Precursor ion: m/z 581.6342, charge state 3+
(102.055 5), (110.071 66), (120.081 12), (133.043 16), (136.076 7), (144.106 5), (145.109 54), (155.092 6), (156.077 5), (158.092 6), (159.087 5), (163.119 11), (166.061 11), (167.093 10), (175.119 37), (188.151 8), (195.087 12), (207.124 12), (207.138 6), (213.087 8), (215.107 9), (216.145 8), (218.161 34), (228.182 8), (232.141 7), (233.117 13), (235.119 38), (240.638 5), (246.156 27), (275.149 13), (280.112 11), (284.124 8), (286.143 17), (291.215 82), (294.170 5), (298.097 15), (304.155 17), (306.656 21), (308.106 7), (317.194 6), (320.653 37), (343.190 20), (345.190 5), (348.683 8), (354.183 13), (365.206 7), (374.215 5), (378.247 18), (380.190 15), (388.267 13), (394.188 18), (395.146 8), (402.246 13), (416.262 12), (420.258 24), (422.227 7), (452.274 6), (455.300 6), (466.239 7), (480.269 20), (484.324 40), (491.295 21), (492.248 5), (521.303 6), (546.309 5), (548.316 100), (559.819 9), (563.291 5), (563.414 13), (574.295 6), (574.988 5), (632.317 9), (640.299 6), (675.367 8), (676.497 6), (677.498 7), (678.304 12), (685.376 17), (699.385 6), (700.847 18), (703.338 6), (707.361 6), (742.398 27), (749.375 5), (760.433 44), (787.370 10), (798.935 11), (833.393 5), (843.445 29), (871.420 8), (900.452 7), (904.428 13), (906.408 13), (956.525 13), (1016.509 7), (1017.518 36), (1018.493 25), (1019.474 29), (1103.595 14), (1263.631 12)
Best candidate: (+144.10)-TPHC(+57.02)FLTGHGAEK(+144.10) 99%
PTMs: an iTRAQ 4-plex tag on the N-terminus, carbamidomethylation on C4 and an iTRAQ 4-plex tag on K13
Mass error: -0.3 ppm
Intensity explained: 55%
Bond coverage: 12 of 12
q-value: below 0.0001
Protein's organism: Mus musculus
Precursor neutral mass: 1741.881 Da
Identified fragments: [(291.215, "y1"), (420.258, "y2"), (491.295, "y3"), (548.316, "y4"), (685.376, "y5"), (343.190, "y5++"), (742.398, "y6"), (843.445, "y7"), (422.227, "y7++"), (956.525, "y8"), (1103.595, "y9"), (1263.631, "y10"), (632.317, "y10++"), (700.847, "y11++"), (749.375, "y12++"), (246.156, "b1"), (480.269, "b3"), (240.638, "b3++"), (640.299, "b4"), (320.653, "b4++"), (787.370, "b5"), (394.188, "b5++"), (900.452, "b6"), (402.246, "y2-H2O"), (492.248, "b7-H2O++"), (218.161, "a1"), (452.274, "a3"), (167.093, "internal-GH-CO"), (195.087, "internal-GH"), (207.124, "internal-PH-CO"), (235.119, "internal-PH"), (280.112, "internal-C(+57.02)F-CO"), (298.097, "internal-HC(+57.02)"), (308.106, "internal-C(+57.02)F"), (102.055, "E immonium"), (110.071, "H immonium"), (120.081, "F immonium"), (133.043, "C(cam) immonium"), (145.109, "whole tag")]

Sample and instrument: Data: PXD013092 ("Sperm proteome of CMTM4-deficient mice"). Organism of origin: Mus musculus. Recorded for this sample: material: sperm; itraq mix: Cmtm4 knockout and wild type. The digesting enzyme was trypsin. Tandem mass spectra were obtained on Q Exactive.